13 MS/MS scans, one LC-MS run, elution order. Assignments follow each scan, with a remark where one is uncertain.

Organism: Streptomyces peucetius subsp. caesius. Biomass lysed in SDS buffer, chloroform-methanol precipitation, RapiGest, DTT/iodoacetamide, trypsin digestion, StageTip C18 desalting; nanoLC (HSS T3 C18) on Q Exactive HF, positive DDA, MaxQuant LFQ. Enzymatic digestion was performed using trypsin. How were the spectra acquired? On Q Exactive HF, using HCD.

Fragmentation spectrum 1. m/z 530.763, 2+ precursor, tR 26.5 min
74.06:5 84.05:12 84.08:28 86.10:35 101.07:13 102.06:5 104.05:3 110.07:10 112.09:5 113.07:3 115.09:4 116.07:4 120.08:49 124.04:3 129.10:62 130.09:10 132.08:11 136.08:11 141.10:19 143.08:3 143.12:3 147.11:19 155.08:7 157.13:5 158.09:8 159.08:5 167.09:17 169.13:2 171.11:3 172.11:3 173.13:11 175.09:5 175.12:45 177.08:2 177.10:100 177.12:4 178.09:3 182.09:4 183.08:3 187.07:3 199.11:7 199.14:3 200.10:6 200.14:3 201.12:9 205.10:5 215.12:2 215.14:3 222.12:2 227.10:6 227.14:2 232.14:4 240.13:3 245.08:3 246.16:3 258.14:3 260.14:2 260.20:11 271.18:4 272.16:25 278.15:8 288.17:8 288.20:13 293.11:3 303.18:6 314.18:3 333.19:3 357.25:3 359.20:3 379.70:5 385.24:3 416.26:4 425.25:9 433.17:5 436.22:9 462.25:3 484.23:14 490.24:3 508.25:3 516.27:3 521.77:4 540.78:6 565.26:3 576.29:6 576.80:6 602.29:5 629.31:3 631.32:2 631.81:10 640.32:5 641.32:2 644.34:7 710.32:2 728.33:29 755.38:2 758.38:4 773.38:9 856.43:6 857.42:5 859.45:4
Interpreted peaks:
- 147.11: y1
- 278.15: y2
- 436.22: y4
- 565.26: y5
- 728.33: y6
- 856.43: y7
- 205.10: b1
- 333.19: b2
- 129.10: y1-18
- 130.09: y1-17
- 260.14: y2-18
- 710.32: y6-18
- 177.10: a1
- 84.05: immonium E-18
- 84.08: immonium K-17
- 102.06: immonium E
- 104.05: immonium M
- 120.08: immonium F
- 136.08: immonium Y
Proposed peptide: [Carbamidomethyl]-FKYESAMK (prob. 0.70)

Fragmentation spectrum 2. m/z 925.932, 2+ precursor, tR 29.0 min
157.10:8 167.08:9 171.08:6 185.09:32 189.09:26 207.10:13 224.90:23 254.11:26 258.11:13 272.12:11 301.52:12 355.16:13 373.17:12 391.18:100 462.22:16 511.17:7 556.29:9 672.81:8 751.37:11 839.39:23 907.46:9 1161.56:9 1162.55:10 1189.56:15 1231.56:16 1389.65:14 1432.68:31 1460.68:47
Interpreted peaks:
- 207.10: y2
- 391.18: y4
- 462.22: y5
- 157.10: b2
- 272.12: b3
- 556.29: b5
- 839.39: b8
- 1231.56: b12
- 1389.65: b14
- 1460.68: b15
- 189.09: y2-18
- 373.17: y4-18
- 254.11: b3-18
- 1432.68: a15
- 167.08: internal PS-18
- 185.09: internal PS
Proposed peptide: VGN[Deamidated]QRPADTSGFGTAPSST (prob. 0.85)

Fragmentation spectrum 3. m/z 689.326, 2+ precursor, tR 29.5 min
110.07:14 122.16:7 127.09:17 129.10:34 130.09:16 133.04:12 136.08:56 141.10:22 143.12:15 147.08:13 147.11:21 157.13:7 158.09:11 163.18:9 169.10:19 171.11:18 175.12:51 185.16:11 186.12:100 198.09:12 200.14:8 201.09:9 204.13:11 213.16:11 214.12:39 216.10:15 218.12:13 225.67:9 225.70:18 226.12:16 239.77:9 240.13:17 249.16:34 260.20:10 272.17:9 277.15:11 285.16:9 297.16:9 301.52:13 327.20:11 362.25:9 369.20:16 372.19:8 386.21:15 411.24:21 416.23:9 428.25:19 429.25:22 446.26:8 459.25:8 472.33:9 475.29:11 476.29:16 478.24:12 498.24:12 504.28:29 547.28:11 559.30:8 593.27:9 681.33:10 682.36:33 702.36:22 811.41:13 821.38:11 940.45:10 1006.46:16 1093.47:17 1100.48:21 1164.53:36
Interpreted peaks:
- 175.12: y1
- 478.24: y4
- 593.27: y5
- 821.38: y7
- 1006.46: y9
- 1164.53: y11
- 214.12: b2
- 285.16: b3
- 372.19: b4
- 158.09: y1-17
- 186.12: a2
- 198.09: internal ASG-18
- 216.10: internal ASG
Proposed peptide: [Carbamidomethyl]-GVASGQDIDTAMR (prob. 0.70)

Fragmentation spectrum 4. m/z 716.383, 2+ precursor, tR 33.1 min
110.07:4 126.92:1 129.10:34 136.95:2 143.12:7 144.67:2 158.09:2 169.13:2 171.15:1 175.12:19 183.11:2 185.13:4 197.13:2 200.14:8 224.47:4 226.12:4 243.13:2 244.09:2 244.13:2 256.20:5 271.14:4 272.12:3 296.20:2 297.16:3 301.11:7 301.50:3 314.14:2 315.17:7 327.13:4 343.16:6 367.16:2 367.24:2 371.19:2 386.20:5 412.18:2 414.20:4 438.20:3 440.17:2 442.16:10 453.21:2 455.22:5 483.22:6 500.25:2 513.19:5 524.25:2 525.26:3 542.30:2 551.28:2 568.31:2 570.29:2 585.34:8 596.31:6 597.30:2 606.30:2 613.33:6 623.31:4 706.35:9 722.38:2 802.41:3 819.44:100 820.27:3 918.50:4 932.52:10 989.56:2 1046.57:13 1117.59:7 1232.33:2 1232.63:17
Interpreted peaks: no ion series assigned
Proposed peptide: no confident match

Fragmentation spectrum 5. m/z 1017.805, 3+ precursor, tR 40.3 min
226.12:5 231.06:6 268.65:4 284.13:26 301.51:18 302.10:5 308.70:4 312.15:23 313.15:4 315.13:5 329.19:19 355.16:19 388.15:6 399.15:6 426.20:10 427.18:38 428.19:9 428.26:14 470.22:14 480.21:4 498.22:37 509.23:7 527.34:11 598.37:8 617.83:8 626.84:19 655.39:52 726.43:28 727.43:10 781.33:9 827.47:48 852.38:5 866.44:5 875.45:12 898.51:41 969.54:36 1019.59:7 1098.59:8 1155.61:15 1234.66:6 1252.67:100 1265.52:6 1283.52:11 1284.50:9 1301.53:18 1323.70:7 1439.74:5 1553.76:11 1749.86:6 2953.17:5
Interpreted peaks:
- 329.19: y3
- 428.26: y4
- 527.34: y5
- 598.37: y6
- 655.39: y7
- 726.43: y8
- 827.47: y9
- 898.51: y10
- 969.54: y11
- 1098.59: y12
- 1155.61: y13
- 1252.67: y14
- 626.84: y14^2
- 1323.70: y15
- 1553.76: y17
- 1749.86: y19
- 875.45: y19^2
- 1301.53: b13
- 1234.66: y14-18
- 617.83: y14-18^2
- 866.44: y19-18^2
- 1283.52: b13-18
- 1284.50: b13-17
- 226.12: internal APG
- 231.06: internal DD
- 284.13: internal DAP
- 302.10: internal DDA
- 312.15: internal PVD
- 315.13: internal DQA
- 355.16: internal APGE
- 388.15: internal SGQD
- 399.15: internal DDAP
- 426.20: internal PGEAA
- 427.18: internal PVDD
- 498.22: internal PVDDA
Proposed peptide: GESGQDQADEQGVPVDDAPGEAATAGAVVGPR via the M+1 peak (prob. 0.90)

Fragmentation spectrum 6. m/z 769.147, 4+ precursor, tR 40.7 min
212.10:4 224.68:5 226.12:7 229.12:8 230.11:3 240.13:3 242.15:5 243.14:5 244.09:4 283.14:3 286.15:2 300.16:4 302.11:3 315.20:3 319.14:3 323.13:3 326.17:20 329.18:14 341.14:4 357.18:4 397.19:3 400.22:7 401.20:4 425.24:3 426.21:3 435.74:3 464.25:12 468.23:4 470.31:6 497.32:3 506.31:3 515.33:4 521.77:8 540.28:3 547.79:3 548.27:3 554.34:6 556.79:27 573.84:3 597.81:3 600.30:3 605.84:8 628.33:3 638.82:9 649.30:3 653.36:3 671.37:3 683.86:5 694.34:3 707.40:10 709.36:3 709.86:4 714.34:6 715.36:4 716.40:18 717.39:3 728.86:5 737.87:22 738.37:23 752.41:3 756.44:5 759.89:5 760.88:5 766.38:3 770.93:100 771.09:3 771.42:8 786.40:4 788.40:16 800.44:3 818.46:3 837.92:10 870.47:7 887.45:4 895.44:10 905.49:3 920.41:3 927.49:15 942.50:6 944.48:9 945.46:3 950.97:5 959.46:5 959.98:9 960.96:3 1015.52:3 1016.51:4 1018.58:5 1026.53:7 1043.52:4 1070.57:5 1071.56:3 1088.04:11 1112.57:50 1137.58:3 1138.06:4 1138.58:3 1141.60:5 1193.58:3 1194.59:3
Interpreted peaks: no ion series assigned
Proposed peptide: not identified

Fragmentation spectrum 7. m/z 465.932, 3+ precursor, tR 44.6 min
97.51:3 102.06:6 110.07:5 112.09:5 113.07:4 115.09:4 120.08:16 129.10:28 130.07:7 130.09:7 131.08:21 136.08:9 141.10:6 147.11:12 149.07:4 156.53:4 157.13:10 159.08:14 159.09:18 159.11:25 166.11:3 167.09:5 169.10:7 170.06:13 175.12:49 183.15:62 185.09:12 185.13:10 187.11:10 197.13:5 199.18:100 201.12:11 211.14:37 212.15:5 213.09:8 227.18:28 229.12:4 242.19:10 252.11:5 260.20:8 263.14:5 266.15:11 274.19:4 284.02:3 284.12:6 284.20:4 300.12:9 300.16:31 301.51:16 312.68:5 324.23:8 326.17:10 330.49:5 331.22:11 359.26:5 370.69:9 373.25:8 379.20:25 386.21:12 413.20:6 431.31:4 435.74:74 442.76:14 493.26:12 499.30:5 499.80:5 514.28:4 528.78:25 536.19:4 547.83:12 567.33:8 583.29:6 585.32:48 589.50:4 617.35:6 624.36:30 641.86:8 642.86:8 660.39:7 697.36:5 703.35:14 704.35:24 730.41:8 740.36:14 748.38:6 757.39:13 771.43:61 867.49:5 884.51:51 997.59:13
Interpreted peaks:
- 175.12: y1
- 274.19: y2
- 373.25: y3
- 567.33: y4
- 624.36: y5
- 312.68: y5^2
- 771.43: y6
- 386.21: y6^2
- 884.51: y7
- 442.76: y7^2
- 997.59: y8
- 499.30: y8^2
- 547.83: y9^2
- 187.11: b2
- 867.49: y7-17
- 169.10: b2-18
- 284.12: b3-18
- 159.11: a2
- 300.12: internal SDP
- 324.23: internal PII
- 326.17: internal DPI
- 110.07: immonium H
- 112.09: immonium R-17
- 120.08: immonium F
- 499.80: y8^2 iso1
Proposed peptide: VSDPIIFGH[Carbamidomethyl]VVR (prob. 0.90)

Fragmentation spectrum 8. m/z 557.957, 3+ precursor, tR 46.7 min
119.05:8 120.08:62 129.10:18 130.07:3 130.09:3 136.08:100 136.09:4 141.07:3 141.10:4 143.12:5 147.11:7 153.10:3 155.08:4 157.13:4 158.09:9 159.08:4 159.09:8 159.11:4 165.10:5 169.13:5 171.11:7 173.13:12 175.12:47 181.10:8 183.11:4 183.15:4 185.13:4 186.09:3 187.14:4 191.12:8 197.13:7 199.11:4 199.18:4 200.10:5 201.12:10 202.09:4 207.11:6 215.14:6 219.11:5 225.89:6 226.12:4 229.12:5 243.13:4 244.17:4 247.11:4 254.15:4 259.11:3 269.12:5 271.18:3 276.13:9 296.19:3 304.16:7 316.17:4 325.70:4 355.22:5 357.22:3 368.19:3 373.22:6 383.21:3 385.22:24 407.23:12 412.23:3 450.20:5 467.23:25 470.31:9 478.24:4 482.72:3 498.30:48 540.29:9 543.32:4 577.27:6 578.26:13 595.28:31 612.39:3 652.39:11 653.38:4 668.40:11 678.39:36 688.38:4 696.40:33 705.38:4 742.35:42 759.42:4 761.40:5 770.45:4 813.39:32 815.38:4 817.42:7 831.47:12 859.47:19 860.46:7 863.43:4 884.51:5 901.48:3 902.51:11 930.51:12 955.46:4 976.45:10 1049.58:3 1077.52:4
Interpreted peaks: no ion series assigned
Proposed peptide: no peptide assigned

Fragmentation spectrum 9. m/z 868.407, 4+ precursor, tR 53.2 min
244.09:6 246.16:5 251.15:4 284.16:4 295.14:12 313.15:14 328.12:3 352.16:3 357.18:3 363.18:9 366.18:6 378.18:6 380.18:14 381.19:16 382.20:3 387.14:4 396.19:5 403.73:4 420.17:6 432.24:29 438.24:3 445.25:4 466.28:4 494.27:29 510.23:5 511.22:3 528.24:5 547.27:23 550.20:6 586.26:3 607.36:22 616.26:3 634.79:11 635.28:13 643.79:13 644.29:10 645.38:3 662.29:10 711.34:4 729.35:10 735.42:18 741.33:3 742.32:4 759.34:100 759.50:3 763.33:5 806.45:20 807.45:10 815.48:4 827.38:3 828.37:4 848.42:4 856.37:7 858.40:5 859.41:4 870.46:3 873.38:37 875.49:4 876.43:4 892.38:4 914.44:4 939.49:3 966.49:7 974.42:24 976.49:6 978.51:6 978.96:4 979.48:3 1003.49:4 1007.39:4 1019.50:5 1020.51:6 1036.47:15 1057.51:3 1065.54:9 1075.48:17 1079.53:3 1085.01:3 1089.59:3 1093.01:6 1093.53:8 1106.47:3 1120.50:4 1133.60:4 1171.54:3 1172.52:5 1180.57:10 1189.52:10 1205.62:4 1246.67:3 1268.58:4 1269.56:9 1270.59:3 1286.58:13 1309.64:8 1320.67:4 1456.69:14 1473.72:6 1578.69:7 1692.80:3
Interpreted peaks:
- 246.16: y2
- 432.24: y3
- 547.27: y4
- 662.29: y5
- 759.34: y6
- 380.18: y6^2
- 873.38: y7
- 1075.48: y9
- 1189.52: y10
- 1286.58: y11
- 643.79: y11^2
- 381.19: b3
- 494.27: b4
- 607.36: b5
- 735.42: b6
- 806.45: b7
- 403.73: b7^2
- 966.49: b8
- 1065.54: b9
- 1180.57: b10
- 1309.64: b11
- 1456.69: b12
- 914.44: b15^2
- 978.96: b16^2
- 1036.47: b17^2
- 1093.01: b18^2
- 644.29: y5-18
- 741.33: y6-18
- 742.32: y6-17
- 586.26: y10-18^2
- 1268.58: y11-18
- 1269.56: y11-17
- 634.79: y11-18^2
- 635.28: y11-17^2
- 363.18: b3-18
- 848.42: b14-18^2
- 466.28: a4
- 244.09: internal EN
- 251.15: internal HL
- 295.14: internal PNT-18
- 313.15: internal PNT
- 328.12: internal PDD
- 528.24: internal PNTTN
Proposed peptide: [Carbamidomethyl]-VSHLLQAC[Carbamidomethyl]VDEFKENEDLPNTTNPDDWAR (prob. 0.55) / VSH[Carbamidomethyl]LLQAC[Carbamidomethyl]VDEFKENEDLPNTTNPDDWAR (prob. 0.15)

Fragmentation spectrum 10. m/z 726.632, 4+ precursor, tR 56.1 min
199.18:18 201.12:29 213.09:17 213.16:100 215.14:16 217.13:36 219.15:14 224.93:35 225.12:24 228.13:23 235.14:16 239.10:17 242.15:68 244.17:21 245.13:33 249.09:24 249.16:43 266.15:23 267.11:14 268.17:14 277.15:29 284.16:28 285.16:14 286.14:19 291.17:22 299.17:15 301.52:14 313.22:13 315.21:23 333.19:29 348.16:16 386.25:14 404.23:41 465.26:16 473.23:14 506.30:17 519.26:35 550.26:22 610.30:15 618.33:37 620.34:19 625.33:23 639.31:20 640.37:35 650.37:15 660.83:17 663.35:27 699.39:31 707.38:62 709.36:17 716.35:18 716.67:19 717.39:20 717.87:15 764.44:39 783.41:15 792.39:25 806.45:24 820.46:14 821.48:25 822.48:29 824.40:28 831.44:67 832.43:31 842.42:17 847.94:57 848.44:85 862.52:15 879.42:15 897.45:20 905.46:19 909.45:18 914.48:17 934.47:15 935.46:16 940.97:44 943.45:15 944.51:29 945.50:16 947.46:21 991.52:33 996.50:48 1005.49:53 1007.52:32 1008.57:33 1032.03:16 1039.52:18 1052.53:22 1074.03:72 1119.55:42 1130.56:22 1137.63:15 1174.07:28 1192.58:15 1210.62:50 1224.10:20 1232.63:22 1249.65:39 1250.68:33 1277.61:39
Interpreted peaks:
- 506.30: y4
- 620.34: y5
- 707.38: y6
- 806.45: y7
- 991.52: y9
- 847.94: y15^2
- 905.46: y16^2
- 940.97: y17^2
- 1005.49: y18^2
- 1074.03: y19^2
- 716.35: y19^3
- 1130.56: y20^2
- 1174.07: y21^2
- 848.44: y23^3
- 897.45: y24^3
- 213.16: b2
- 832.43: b15^2
- 996.50: y18-18^2
- 266.15: internal PVS-18
- 284.16: internal PVS
- 285.16: internal GQV
Proposed peptide: IVFPVSIHEADNRGQTFGQVSNAFIR via the M+1 peak (prob. 0.99)

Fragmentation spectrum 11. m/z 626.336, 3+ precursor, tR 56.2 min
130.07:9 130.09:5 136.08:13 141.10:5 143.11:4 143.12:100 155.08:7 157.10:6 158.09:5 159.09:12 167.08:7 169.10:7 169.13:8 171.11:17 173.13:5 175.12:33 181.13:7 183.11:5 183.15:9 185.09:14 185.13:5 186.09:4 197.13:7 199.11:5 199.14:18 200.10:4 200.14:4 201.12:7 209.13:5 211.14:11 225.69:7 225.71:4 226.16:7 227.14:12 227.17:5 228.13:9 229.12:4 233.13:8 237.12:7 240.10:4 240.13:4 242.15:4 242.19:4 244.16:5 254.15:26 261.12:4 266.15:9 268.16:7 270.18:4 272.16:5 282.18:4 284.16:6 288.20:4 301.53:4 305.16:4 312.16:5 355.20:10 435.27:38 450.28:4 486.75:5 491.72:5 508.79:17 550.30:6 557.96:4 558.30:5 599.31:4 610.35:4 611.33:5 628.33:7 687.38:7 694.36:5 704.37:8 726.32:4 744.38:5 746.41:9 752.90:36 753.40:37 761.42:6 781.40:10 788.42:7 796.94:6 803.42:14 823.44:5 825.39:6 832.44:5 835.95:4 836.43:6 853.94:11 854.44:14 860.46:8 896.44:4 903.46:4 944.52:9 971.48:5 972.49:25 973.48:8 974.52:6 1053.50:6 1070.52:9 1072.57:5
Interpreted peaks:
- 175.12: y1
- 435.27: y3
- 550.30: y4
- 860.46: y7
- 508.79: y8^2
- 704.37: y11^2
- 752.90: y12^2
- 803.42: y13^2
- 853.94: y14^2
- 171.11: b1
- 272.16: b2
- 746.41: b6
- 158.09: y1-17
- 305.16: y2-17
- 744.38: y12-17^2
- 254.15: b2-18
- 355.20: b3-18
- 143.12: a1
- 244.16: a2
- 169.13: internal PV-28
- 197.13: internal PV
- 199.11: internal TP
- 201.12: internal ID-28
- 229.12: internal ID
- 233.13: internal PY-28
- 261.12: internal PY
- 312.16: internal PVD
- 136.08: immonium Y
- 753.40: y12^2 iso1
Proposed peptide: [Carbamidomethyl]-LTTPYIDRNPVDLFR (prob. 0.85)

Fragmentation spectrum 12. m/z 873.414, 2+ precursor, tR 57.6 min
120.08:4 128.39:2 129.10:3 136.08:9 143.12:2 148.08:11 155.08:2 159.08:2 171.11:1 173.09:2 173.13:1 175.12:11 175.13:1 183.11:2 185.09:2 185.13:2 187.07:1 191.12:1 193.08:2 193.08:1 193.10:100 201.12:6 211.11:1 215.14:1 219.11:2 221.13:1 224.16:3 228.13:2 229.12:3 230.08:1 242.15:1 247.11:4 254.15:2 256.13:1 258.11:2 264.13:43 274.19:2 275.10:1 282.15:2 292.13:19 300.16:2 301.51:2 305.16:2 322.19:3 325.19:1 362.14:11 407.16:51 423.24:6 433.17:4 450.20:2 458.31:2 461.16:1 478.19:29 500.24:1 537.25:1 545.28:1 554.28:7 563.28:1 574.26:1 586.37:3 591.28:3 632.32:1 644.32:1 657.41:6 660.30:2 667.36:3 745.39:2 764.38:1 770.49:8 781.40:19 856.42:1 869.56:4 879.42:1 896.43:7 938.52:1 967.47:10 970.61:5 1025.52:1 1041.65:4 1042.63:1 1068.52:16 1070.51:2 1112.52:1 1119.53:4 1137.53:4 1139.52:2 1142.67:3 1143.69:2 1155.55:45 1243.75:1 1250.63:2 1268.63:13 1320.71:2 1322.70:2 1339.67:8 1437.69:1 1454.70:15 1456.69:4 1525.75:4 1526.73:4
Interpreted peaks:
- 175.12: y1
- 322.19: y2
- 423.24: y3
- 554.28: y4
- 667.36: y5
- 781.40: y6
- 896.43: y7
- 967.47: y8
- 1068.52: y9
- 1155.55: y10
- 1268.63: y11
- 1339.67: y12
- 1454.70: y13
- 292.13: b2
- 407.16: b3
- 478.19: b4
- 591.28: b5
- 305.16: y2-17
- 537.25: y4-17
- 764.38: y6-17
- 1137.53: y10-18
- 1250.63: y11-18
- 660.30: b6-18
- 193.10: a1
- 264.13: a2
- 450.20: a4
- 563.28: a5
- 155.08: internal TA-18
- 159.08: internal AD-28
- 173.09: internal TA
- 173.13: internal LS-28
- 183.11: internal LS-18
- 185.13: internal AL
- 187.07: internal AD
- 201.12: internal LS
- 228.13: internal NI
- 230.08: internal DN
- 258.11: internal ADA
- 300.16: internal DAL
- 120.08: immonium F
- 136.08: immonium Y
Proposed peptide: [Carbamidomethyl]-YADALSTADNIMTFR (prob. 0.70)

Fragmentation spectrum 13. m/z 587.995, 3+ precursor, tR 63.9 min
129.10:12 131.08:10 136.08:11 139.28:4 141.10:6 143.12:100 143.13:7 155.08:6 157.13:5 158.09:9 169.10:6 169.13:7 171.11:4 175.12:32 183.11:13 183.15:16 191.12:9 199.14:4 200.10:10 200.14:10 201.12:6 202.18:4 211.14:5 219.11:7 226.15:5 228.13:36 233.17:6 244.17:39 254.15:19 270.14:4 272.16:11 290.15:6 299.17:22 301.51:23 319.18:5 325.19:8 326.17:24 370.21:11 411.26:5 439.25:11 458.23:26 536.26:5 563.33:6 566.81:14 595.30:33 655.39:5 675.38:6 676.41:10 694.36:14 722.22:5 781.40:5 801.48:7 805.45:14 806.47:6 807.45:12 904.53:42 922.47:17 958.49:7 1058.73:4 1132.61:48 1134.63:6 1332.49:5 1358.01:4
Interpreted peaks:
- 175.12: y1
- 290.15: y2
- 458.23: y4
- 595.30: y5
- 694.36: y6
- 807.45: y7
- 922.47: y8
- 1132.61: y10
- 566.81: y10^2
- 171.11: b1
- 228.13: b2
- 299.17: b3
- 370.21: b4
- 158.09: y1-17
- 143.12: a1
- 200.14: a2
- 141.10: internal PA-28
- 169.10: internal PA
- 183.15: internal LP-28
- 191.12: internal AF-28
- 200.10: internal GAA
- 211.14: internal LP
- 219.11: internal AF
- 326.17: internal PLD
- 439.25: internal LPLD
- 675.38: internal PLDLVH
Proposed peptide: [Carbamidomethyl]-LGAAFLPLDLVHPADR (prob. 0.85)